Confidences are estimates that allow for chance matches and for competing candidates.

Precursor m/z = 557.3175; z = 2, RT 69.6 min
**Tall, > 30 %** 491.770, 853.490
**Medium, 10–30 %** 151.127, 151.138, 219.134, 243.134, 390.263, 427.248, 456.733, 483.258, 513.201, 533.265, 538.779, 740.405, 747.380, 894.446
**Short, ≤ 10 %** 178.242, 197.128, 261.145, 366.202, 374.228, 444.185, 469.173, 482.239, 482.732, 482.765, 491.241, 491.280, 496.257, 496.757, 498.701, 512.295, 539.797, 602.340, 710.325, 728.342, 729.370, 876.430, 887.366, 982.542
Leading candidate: NRIQDLLEL (prob. 0.99)
Modified residues: none
Elemental formula: C48H84N14O16
Calculated monoisotopic mass: 1112.6190 Da
Precursor mass error: +1.3 ppm
Matched intensity: 49%
Bond coverage: 4 of 8
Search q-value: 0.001
From protein: Exportin-T (XPOT, O43592)
Position in protein: 568-576
Organism: Homo sapiens
Fragment ions:
ion	m/z
y2-H2O	243.134
y2	261.145
y3	374.228
b7^2+	427.248
b8-H2O^2+	482.765
b8-NH3^2+	483.258
b8^2+	491.770
b4	512.295
y5	602.340
b6	740.405
b7	853.490

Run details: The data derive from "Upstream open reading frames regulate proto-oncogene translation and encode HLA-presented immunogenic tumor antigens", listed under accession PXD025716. Taxonomy: Homo sapiens. Recorded for this sample: material: CD34-enriched hematopoietic progenitor cells from mobilized blood; clinical group: benign (no hematological malignancy); extract: HLA class I peptides (W6/32 immunoaffinity); method: nano-LC-MS/MS, Orbitrap Fusion Lumos, CID, positive. Prep note: protease digestion skipped. The peptide ions were fragmented by CID.